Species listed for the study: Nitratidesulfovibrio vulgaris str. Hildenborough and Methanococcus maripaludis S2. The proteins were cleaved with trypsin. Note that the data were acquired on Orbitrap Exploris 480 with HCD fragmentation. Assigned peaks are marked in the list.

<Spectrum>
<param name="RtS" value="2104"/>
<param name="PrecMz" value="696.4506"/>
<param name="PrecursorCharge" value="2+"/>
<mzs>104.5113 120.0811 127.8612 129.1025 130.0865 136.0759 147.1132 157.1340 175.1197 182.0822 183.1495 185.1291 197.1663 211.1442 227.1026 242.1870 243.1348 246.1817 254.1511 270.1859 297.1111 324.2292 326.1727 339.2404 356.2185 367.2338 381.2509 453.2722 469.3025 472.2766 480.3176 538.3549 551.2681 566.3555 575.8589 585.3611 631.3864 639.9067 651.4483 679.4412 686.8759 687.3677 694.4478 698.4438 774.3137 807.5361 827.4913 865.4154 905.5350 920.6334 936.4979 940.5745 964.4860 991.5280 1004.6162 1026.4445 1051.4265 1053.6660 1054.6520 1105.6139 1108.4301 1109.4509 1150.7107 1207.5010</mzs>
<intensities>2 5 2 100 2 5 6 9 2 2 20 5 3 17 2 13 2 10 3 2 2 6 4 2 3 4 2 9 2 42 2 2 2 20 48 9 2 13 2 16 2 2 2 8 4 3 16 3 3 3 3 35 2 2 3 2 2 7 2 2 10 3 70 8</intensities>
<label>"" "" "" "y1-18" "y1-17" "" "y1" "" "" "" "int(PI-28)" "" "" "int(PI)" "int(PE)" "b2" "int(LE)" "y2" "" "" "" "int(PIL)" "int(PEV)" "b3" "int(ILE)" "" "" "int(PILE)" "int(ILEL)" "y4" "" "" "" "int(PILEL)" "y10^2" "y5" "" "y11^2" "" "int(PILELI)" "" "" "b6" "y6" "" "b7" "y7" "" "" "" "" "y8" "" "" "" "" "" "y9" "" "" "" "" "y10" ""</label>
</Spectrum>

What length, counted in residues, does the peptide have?
12 amino acid residues.

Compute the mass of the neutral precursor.
Mass (neutral) 1390.887 Da, computed as (m/z − 1.00728) × 2.

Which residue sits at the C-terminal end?
That is lysine (K).

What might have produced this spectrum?
IKPILELIPEVK 0.99

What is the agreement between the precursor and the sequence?
We calculate m/z 696.4472, so the error is +4.8 ppm.

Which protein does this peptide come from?
Protein translocase subunit SecY (secY, Q6LXD0, Methanococcus maripaludis), residues 8 to 19.